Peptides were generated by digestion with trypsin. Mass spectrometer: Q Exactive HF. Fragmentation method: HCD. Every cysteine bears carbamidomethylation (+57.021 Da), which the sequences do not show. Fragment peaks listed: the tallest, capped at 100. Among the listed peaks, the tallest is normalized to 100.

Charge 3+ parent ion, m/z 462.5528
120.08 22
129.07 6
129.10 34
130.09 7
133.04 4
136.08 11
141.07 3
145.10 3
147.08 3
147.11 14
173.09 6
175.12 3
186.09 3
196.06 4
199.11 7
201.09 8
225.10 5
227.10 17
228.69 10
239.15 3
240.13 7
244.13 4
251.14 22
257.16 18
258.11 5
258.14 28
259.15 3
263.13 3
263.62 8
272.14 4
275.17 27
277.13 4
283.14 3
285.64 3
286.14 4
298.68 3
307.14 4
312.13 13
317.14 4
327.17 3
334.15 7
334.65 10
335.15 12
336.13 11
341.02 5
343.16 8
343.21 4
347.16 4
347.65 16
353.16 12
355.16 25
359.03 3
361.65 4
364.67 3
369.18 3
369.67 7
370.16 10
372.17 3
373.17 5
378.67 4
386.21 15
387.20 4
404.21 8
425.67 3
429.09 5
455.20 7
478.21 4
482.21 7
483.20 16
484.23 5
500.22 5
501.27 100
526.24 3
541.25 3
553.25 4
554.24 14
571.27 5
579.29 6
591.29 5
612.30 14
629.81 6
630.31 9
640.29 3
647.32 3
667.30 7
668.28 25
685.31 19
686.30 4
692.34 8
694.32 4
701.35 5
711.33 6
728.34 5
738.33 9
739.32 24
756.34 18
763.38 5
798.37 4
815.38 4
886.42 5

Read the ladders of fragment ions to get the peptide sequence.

With m/z 462.5528 and charge 3+, the precursor has a neutral mass of 1384.637 Da.

The y ions, taken from the C-terminus, build up from water plus a proton (19.018):
y1 147.11: +128.09 = K
y2 275.17: +128.06 = Q
y3 404.21: +129.04 = E
y4 501.27: +97.06 = P
y5 630.31: +129.04 = E
y6 701.35: +71.04 = A
y7 815.38: +114.03 = N
y8 886.42: +71.04 = A
From the last y ion to the whole peptide (MH+): 499.22 = an unread stretch

b series, N-terminal residue first, counted from a proton (1.007):
b? 353.16: +352.15 = an unread stretch
b? 500.22: +147.06 = F
b? 571.27: +71.05 = A
b? 685.31: +114.04 = N
b? 756.34: +71.03 = A

Together the steps give [gap 352.15]FANAEPEQK, with each open stretch written as its mass.

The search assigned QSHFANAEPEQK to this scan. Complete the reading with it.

The gap of 352.15 is QSH, calculated 352.150.
Calculated mass 1384.637 Da; observed 1384.637 Da.

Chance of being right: 99%
Peaks accounted for: 120.08 [F immonium], 129.10 [y1-H2O], 130.09 [y1-NH3], 147.11 [y1], 173.09 [AE-CO internal], 186.09 [AN internal], 199.11 [EP-CO internal], 201.09 [AE internal], 225.10 [SH internal], 227.10 [EP internal], 251.14 [y4++], 257.16 [y2-H2O], 258.14 [y2-NH3], 275.17 [y2], 277.13 [b5-H2O++], 286.14 [b5++], 307.14 [y5-NH3++], 334.15 [b6-H2O++], 334.65 [b6-NH3++], 335.15 [b3-H2O], 336.13 [b3-NH3], 343.16 [b6++], 353.16 [b3], 355.16 [PEQ internal], 369.67 [b7-H2O++], 370.16 [b7-NH3++], 378.67 [b7++], 386.21 [y3-H2O], 404.21 [y3], 482.21 [b4-H2O], 483.20 [b4-NH3], 484.23 [y4-NH3], 500.22 [b4], 501.27 [y4], 553.25 [b5-H2O], 554.24 [b5-NH3], 571.27 [b5], 612.30 [y5-H2O], 630.31 [y5], 667.30 [b6-H2O], 668.28 [b6-NH3], 685.31 [b6], 701.35 [y6], 728.34 [a7], 738.33 [b7-H2O], 739.32 [b7-NH3], 756.34 [b7], 798.37 [y7-NH3], 815.38 [y7], 886.42 [y8]